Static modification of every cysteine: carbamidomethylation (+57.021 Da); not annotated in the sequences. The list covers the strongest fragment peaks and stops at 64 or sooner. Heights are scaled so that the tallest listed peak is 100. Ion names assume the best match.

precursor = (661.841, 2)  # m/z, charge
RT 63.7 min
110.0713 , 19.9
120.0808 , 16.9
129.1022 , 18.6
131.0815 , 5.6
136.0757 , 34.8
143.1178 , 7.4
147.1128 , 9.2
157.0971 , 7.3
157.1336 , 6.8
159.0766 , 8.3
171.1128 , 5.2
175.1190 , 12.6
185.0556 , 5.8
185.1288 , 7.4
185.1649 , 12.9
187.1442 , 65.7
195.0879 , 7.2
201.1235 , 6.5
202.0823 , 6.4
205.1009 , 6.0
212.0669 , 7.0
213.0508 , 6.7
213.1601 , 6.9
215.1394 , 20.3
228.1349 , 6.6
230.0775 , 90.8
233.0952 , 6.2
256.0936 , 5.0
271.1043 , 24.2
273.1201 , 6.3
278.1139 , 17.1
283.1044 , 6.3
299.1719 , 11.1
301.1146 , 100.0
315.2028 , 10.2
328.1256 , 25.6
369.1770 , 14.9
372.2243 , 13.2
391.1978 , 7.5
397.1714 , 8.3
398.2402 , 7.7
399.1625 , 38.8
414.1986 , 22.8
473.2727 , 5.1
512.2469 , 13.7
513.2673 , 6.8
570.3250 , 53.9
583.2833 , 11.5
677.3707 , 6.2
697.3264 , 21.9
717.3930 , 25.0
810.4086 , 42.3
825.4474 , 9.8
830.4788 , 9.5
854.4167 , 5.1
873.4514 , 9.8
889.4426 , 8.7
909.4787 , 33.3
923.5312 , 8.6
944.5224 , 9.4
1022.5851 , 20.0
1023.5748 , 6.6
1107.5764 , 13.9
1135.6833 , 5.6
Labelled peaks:
  301.1146 b3+
  230.0775 b2+
  810.4086 y8+
  399.1625 y4+
  909.4787 y9+
  328.1256 y3+
  271.1043 y2+
  414.1986 b4+
  697.3264 y7+
  110.0713 Imm-H
  512.2469 y5+
  185.1649 internal-LV-CO
  583.2833 y6+
  299.1719 internal-NAL
  397.1714 b4-NH3+
  398.2402 internal-NALV
  185.1288 internal-AL
  195.0879 internal-GH
  212.0669 b2-H2O+
  213.1601 internal-LV
  157.1336 internal-AL-CO
  513.2673 b5+
  213.0508 b2-NH3+
  228.1349 internal-LN
  202.0823 a2+
  273.1201 a3+
  283.1044 b3-H2O+
ID: DNALVLNAIAGHD (0.99)
PTMs: none
Elemental formula: C56H91N17O20
Monoisotopic mass: 1321.6626 Da
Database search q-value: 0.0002
Source protein: Glutamyl-tRNA(Gln) amidotransferase subunit A (gatA, A0A857DIK4)
Neutral mass: 1321.667 Da
Peptide ends: one end was not made by the enzyme

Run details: The enzyme used for digestion was trypsin. Fragmentation by HCD; spectra measured on Orbitrap Exploris 480.